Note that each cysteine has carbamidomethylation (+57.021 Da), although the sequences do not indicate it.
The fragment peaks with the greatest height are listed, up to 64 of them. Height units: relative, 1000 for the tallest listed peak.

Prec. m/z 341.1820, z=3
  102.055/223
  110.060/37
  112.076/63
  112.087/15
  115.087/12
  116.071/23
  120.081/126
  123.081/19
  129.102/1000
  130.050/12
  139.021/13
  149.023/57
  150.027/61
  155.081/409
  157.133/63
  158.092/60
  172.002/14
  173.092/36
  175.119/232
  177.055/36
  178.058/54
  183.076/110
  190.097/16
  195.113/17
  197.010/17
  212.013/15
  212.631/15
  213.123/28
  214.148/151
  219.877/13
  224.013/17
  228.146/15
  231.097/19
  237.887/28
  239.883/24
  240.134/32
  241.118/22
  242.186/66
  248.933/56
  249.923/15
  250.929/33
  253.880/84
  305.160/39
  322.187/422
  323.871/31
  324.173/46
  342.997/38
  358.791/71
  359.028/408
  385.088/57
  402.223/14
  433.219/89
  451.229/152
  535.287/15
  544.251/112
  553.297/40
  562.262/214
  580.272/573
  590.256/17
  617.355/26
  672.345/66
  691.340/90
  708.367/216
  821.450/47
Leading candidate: EALKEEFR
Certainty: 99%
Alternative assignments: n/a
Calculated mass: 1020.5240 Da
Bond coverage: 6 of 7
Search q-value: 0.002
Assignments: 102.055: a1; 112.087: immonium R-17; 120.081: immonium F; 158.092: y1-17; 173.092: a2; 175.119: y1; 183.076: b2-18; 212.631: b4-18^2+; 213.123: b4-17^2+; 242.186: LK internal; 305.160: y2-17; 322.187: y2; 402.223: y6-18^2+; 433.219: y3-18; 451.229: y3; 553.297: b5-18; 562.262: y4-18; 580.272: y4; 691.340: y5-17; 708.367: y5; 821.450: y6

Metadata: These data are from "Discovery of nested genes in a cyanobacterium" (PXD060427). The biological material was derived from Synechocystis sp. PCC 6803. Sample details: strain: PCC 6803; material: cells; genotype: wild type with plasmid pVZ322S expressing Slr1079-3xFLAG; treatment: bait: Slr1079-3xFLAG; time: 24 h after rhamnose induction; medium: CD medium (high-density cultivation); extract: anti-FLAG co-immunoprecipitation eluate. Protein digestion was performed with trypsin. For these measurements the instrument was Q Exactive HF. Processing: isotope clusters collapsed and converted to charge 1; other peaks left as measured.